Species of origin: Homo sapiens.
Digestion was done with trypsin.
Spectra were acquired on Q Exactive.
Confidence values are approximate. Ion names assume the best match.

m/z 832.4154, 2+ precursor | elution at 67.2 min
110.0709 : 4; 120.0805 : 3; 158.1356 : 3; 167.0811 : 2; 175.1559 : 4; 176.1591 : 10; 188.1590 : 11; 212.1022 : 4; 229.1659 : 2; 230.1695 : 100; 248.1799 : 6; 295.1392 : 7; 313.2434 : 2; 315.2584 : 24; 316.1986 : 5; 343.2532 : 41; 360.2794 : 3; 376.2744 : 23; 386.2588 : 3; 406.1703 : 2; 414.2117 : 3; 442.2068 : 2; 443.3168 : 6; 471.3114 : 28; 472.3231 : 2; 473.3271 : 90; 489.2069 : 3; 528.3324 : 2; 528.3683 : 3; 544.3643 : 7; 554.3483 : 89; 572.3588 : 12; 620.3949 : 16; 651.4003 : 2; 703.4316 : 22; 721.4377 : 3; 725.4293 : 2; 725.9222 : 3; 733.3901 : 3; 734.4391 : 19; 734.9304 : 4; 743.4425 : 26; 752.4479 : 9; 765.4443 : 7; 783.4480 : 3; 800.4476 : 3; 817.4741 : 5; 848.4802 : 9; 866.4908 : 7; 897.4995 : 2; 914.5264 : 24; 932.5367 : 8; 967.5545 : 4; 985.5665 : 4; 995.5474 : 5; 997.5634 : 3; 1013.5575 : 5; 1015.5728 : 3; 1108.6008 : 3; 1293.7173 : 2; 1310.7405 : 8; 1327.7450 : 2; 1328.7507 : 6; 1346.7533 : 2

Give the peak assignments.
{"376.2744": "y1", "473.3271": "y2", "620.3949": "y3", "343.2532": "b1", "471.3114": "b2", "703.4316": "y4-H3PO4", "817.4741": "y5-H3PO4", "914.5264": "y6-H3PO4", "554.3483": "b3-H3PO4", "651.4003": "b4-H3PO4", "765.4443": "b5-H3PO4", "315.2584": "a1", "443.3168": "a2", "212.1022": "int. PN", "120.0805": "imm. F", "230.1695": "cleaved tag"}

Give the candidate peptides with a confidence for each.
[TMT6plex]-LQT[Phospho]PNT[Phospho]FPK[TMT6plex] (confident)

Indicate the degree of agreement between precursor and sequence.
The expected m/z is 832.4167, making the error -1.6 ppm.

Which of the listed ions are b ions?
b1 and b2.